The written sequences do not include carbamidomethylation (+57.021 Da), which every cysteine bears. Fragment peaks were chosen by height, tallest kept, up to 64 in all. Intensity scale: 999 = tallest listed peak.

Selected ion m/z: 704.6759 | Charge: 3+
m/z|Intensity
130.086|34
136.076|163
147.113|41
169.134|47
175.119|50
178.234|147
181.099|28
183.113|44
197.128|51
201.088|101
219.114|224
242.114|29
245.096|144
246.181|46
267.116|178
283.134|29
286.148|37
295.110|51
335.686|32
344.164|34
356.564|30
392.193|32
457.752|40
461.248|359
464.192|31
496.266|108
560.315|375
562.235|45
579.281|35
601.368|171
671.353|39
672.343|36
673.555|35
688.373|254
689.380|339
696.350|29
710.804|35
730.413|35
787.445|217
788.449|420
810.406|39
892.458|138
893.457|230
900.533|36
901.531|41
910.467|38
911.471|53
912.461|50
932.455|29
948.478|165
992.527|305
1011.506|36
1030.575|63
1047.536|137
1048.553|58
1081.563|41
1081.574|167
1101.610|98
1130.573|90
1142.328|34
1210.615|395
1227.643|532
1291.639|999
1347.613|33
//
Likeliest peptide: YMSSGPVVPM[Oxidation]VW[Dioxidation]EGLNAVK (prob. 0.35)
Peaks accounted for:
147.113 → y1 +K
246.181 → y2 +V
601.368 → y6
730.413 → y7 +E
948.478 → y8 +W[Dioxidation]
1047.536 → y9 +V
1291.639 → y11 +PM[Oxidation]
295.110 → b2 +YM
130.086 → y1-NH3
1227.643 → y11-CH4SO
267.116 → a2
242.114 → internal SGP
344.164 → internal VPM[Oxidation]
562.235 → internal PM[Oxidation]VW[Dioxidation]
136.076 → immonium Y

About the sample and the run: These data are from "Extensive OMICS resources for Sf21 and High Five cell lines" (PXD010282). Species listed for the study: Spodoptera frugiperda and Trichoplusia ni. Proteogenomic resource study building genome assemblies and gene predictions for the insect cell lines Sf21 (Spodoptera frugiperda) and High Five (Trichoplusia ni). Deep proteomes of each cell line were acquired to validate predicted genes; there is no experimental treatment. Recorded for this sample: strain: High Five; material: cells; extract: tryptic peptides, high pH reversed-phase prefractionated; method: MaxQuant Andromeda peak list, HCD FTMS. Proteolysis: trypsin. These are deconvoluted peaks, so an ion of higher charge, the precursor included, can appear at its 1+ m/z.